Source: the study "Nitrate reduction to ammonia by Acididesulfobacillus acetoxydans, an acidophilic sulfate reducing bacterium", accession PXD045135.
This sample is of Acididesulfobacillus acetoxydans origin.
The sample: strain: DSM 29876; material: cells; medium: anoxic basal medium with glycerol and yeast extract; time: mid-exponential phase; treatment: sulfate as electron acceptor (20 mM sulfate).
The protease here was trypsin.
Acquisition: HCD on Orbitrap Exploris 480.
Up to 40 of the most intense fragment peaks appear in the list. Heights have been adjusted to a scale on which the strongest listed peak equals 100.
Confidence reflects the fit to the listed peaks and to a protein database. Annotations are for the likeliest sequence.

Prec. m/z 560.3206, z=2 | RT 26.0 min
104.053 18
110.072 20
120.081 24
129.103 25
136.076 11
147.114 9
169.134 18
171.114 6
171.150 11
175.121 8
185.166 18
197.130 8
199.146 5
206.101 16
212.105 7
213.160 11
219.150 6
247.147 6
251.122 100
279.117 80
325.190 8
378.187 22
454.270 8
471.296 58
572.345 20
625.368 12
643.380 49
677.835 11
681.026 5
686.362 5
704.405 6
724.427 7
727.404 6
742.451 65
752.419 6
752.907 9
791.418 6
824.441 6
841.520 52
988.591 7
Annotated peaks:
* 147.114 = y1 +K
* 471.296 = y4 +PNL
* 572.345 = y5 +T
* 643.380 = y6 +A
* 742.451 = y7 +V
* 841.520 = y8 +V
* 988.591 = y9 +F
* 279.117 = b2 +MF
* 378.187 = b3 +V
* 129.103 = y1-H2O
* 454.270 = y4-NH3
* 625.368 = y6-H2O
* 251.122 = a2
* 171.114 = int(VA)
* 171.150 = int(VV-CO)
* 199.146 = int(VV)
* 212.105 = int(PN)
* 219.150 = int(FV-CO)
* 247.147 = int(FV)
* 325.190 = int(PNL)
* 104.053 = immonium M
* 120.081 = immonium F
Match: MFVVATPNLK (99%)
Modifications: none
Formula: C52H86N12O13S
Matched intensity: 77%
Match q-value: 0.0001